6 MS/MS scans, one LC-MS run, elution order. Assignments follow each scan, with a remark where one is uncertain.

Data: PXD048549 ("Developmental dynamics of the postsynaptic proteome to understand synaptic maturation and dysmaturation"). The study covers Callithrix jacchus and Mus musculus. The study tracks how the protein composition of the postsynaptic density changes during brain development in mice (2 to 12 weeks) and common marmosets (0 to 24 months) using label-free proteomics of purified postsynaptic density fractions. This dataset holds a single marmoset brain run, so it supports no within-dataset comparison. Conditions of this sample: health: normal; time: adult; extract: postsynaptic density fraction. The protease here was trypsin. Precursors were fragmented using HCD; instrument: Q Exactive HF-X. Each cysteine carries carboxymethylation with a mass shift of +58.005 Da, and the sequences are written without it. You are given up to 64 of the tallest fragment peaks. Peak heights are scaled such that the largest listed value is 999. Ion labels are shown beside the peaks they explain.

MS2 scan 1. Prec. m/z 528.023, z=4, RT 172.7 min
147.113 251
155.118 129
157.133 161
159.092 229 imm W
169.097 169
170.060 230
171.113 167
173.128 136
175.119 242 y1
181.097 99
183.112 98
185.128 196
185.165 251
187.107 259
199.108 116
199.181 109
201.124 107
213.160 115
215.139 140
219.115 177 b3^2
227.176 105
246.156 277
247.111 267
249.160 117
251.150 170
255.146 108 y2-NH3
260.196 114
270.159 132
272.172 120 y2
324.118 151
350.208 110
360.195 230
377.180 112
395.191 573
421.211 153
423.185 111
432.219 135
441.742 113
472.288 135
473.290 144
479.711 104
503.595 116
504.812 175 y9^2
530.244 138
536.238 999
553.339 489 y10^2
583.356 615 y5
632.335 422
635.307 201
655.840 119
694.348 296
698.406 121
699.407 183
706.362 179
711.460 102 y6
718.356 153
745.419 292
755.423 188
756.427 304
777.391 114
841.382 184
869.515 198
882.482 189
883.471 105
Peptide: WLHSM(ox)TDDPPTVKPLTPR as its M+2 isotope
ID confidence: 90%
Cleavages seen: 7 of 17
Species: Callithrix jacchus
Precursor neutral mass: 2108.063 Da (M+2 peak)

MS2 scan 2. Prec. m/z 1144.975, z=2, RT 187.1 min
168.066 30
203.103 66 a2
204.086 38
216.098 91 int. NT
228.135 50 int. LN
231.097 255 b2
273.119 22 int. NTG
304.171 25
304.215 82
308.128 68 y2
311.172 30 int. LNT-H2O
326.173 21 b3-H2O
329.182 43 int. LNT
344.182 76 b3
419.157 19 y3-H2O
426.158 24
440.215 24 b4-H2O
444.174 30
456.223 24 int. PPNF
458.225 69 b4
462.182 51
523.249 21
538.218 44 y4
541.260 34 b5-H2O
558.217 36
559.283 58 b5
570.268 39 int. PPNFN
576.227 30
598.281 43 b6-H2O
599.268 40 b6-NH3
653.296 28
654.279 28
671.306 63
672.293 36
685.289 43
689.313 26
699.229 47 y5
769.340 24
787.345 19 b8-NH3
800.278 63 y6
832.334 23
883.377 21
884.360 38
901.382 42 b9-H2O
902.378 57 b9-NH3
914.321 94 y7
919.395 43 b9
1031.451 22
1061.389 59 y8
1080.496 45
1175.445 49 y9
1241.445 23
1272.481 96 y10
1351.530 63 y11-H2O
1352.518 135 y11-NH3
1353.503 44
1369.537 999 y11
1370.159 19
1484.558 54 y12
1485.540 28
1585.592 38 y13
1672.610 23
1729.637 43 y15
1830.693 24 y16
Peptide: TELNTGSTDPPNFNTCTECK as its M+1 isotope
ID confidence: 99%
Cleavages seen: 15 of 19
Species: Callithrix jacchus
Precursor neutral mass: 2287.935 Da (M+1 peak)

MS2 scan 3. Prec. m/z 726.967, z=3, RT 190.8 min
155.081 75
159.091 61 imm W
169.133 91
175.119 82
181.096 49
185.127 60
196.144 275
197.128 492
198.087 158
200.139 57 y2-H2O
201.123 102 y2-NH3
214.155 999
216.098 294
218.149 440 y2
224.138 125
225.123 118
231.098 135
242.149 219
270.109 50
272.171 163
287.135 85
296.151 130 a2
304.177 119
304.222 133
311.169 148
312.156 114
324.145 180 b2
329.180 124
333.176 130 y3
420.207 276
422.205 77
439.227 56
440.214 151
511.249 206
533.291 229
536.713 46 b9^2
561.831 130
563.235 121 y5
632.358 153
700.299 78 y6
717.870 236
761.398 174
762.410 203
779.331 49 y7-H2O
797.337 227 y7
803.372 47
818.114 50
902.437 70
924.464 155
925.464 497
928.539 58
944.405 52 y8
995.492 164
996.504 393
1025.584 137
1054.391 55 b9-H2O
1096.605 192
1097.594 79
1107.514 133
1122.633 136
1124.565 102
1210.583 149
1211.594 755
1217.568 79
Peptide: HWIGSDCNTYFPHN(deam)DDAK
ID confidence: 85%
Cleavages seen: 8 of 17
Species: Callithrix jacchus
Precursor neutral mass: 2177.879 Da

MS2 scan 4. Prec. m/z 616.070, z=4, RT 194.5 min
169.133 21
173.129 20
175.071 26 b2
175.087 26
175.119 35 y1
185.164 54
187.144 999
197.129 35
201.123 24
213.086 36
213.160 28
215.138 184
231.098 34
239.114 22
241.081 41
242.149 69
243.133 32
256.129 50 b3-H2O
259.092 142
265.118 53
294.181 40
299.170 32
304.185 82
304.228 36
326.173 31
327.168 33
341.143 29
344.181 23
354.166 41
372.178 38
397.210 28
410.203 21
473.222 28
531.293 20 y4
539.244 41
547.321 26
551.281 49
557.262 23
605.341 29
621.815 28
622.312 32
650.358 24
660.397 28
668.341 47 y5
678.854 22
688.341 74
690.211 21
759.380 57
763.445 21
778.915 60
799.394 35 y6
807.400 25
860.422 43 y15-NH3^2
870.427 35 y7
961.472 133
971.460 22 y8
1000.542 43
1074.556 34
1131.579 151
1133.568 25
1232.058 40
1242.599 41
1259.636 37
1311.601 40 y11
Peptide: SSVLVTHAQLLPDQTAMHEVQR as its M+1 isotope
ID confidence: 60%
Not ruled out: SSVLVTHAQ(deam)LLPDQTAMHEVQR (confidence 25%)
Either deamidation, or the instrument picked a heavier isotope.
Species: Callithrix jacchus
Precursor neutral mass: 2460.251 Da (M+1 peak)

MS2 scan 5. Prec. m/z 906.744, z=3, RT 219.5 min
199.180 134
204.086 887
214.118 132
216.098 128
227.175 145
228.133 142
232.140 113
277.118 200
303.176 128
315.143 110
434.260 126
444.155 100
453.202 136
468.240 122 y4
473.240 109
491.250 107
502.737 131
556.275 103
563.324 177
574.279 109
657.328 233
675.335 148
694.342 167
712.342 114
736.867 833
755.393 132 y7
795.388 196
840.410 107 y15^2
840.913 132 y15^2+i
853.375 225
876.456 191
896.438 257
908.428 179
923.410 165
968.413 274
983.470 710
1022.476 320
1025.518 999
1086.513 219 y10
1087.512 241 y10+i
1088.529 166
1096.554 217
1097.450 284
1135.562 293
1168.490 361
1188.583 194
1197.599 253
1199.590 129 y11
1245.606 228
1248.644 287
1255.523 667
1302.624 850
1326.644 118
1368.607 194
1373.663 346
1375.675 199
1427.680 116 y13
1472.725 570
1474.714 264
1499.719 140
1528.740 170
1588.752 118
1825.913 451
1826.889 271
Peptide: ADQELMTYSHDN(deam)IICGITSVSFSK
ID confidence: 60%
Precursor neutral mass: 2717.210 Da

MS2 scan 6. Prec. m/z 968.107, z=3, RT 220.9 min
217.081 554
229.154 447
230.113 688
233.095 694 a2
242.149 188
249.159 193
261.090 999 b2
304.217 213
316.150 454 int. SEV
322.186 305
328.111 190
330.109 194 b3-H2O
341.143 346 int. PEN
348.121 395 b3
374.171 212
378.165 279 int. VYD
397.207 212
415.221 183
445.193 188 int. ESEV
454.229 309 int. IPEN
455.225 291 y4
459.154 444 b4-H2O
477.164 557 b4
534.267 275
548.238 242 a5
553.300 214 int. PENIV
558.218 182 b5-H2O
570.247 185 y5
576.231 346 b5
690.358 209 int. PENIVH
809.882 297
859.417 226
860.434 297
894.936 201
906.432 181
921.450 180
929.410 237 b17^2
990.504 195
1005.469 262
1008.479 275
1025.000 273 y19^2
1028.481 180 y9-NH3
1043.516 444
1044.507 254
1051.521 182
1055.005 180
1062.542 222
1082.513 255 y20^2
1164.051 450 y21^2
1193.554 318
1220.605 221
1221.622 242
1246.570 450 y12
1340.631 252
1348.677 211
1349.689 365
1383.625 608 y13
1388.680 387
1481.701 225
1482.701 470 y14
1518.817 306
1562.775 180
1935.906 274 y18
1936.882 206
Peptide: MESEVYDIPENIVHGSGSQLFDHVAE
ID confidence: 99%
Cleavages seen: 13 of 25
Species: Callithrix jacchus
Precursor neutral mass: 2901.299 Da